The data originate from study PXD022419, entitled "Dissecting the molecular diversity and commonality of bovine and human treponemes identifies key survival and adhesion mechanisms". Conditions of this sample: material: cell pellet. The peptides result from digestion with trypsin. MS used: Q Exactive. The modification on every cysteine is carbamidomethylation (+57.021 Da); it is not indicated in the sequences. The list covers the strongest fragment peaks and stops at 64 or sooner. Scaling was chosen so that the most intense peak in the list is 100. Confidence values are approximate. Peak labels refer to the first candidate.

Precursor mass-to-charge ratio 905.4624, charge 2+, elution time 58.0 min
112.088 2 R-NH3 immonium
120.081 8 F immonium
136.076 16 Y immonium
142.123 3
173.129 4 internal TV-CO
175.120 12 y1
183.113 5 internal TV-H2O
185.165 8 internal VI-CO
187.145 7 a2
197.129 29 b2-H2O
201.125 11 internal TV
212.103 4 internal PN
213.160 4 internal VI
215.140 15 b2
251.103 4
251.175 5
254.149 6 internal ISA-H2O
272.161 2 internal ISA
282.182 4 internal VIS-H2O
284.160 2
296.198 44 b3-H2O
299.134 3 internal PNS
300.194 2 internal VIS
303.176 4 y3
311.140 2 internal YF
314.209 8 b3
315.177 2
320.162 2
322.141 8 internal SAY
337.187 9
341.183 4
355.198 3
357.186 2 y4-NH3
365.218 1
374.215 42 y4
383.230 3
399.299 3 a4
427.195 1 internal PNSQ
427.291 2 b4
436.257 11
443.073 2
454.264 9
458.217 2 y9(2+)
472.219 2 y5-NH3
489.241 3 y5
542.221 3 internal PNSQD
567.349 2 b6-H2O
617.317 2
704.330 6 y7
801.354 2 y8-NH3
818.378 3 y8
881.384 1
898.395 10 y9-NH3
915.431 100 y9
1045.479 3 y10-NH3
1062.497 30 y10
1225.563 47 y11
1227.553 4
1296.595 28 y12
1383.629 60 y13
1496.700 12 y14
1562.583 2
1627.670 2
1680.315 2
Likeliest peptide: LTVISAYFPNSQDAGAR
Estimated confidence: confident, 99%
Mods: none
Error: +2.5 ppm
Cleavages seen: 13 of 16
Source protein: Exodeoxyribonuclease (exoA, A0A0B7GZ74)
Observed mass: 1808.910 Da